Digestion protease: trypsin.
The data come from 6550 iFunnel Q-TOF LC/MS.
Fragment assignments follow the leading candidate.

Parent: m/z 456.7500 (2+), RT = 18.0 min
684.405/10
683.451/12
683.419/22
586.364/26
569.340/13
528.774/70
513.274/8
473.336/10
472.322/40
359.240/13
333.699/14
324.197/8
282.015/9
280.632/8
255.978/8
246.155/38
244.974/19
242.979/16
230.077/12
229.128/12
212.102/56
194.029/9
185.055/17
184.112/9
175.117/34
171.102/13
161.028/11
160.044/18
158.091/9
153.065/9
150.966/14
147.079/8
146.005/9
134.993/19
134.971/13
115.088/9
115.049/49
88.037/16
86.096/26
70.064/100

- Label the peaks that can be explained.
  70.064 -> P immonium; 86.096 -> L/I immonium; 88.037 -> D immonium; 115.049 -> b_2; 158.091 -> y_1-NH3; 175.117 -> y_1; 212.102 -> int PN; 229.128 -> y_2-NH3; 230.077 -> b_3; 246.155 -> y_2; 333.699 -> y_6-NH3++; 359.240 -> y_3; 472.322 -> y_4; 569.340 -> y_5-NH3; 586.364 -> y_5; 683.419 -> y_6

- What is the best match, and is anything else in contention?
  GGDPNILAR
Chance of being right: 0.99

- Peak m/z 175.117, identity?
  The ion at m/z 175.117 is y_1, corresponding to the last residue (R), charge 1+.

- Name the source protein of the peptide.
  Mitochondrial import receptor subunit TOM9-2 (TOM9-2, Q9FNC9), residues 13 to 21.

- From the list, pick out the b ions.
  b2 and b3.